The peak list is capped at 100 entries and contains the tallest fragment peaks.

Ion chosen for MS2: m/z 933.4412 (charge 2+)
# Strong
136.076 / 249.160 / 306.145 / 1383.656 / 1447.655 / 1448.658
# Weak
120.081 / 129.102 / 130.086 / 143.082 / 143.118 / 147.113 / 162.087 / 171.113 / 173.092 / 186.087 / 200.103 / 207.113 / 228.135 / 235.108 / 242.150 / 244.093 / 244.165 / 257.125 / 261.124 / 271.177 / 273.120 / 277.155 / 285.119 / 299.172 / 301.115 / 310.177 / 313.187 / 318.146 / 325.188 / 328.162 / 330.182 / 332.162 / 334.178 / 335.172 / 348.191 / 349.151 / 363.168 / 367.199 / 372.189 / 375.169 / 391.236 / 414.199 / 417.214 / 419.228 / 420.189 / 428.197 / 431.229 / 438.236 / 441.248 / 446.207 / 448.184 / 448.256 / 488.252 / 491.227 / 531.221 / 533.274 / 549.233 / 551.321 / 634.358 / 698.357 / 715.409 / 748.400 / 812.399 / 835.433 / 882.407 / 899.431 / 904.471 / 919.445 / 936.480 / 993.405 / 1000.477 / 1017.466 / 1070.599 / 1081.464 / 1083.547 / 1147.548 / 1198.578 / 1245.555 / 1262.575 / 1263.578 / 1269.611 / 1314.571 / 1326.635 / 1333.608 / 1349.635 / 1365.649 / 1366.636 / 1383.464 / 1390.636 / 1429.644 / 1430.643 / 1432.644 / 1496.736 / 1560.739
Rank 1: AAYIGGADFTSNM[Oxidation]LAGYK, 99%
Chemical formula: C83H124N20O27S
Calculated monoisotopic mass: 1864.8666 Da
Precursor error: +0.7 ppm
Explained intensity: 85%
Backbone bonds with an ion: 16 of 17
Precursor neutral mass: 1864.868 Da
Order not shown by the fragments: none
Assigned peaks: immonium Y 136.076; b(3) 306.145; y(14)-CH4SO 1383.656; y(14) 13C 1448.658; y(14) 1447.655; int(YI-CO) 249.160; y(9) 1000.477; int(M[Oxidation]L) 261.124; y(4) 438.236; y(3) 367.199; y(8) 899.431; y(13)-CH4SO 1326.635; y(9)-CH4SO 936.480; y(11)-CH4SO 1198.578; y(11) 13C 1263.578; y(10)-CH4SO 1083.547; y(11) 1262.575; y(8)-CH4SO 835.433; y(1)-H2O 129.102; y(1) 147.113; y(13) 1390.636; y(5) 551.321; y(10) 1147.548; y(15)-CH4SO 1496.736; int(GGAD) 301.115; y(12)-CH4SO 1269.611; y(7) 812.399; y(2) 310.177; y(7)-CH4SO 748.400; y(6) 698.357; y(14)-H2O 13C 1430.643; int(AY) 235.108; y(6)-CH4SO 634.358; b(2) 143.082; int(YI) 277.155; y(12) 1333.608; int(IGG) 228.135; a(4) 391.236; y(15) 1560.739; int(GGA) 186.087; y(14)-H2O 1429.644; y(1)-NH3 130.086; int(IGGA) 299.172; int(NM[Oxidation]LA) 446.207; int(LAG) 242.150; immonium F 120.081; b(6) 533.274; int(AYI) 348.191; int(IG-CO) 143.118; int(M[Oxidation]LA) 332.162; b(4) 419.228; y(11)-NH3 1245.555; int(IG) 171.113; int(NM[Oxidation]L) 375.169; int(AY-CO) 207.113; int(YIG) 334.178; int(GAD) 244.093; y(8)-NH3 882.407

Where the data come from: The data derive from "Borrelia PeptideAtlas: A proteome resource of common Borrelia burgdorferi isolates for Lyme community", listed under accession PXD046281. The sample analysed here came from Borreliella burgdorferi. Sample conditions: run type: fraction series; strain: B31-5A4; extract: total proteome, high pH reversed-phase fractionation; fraction: fraction 10.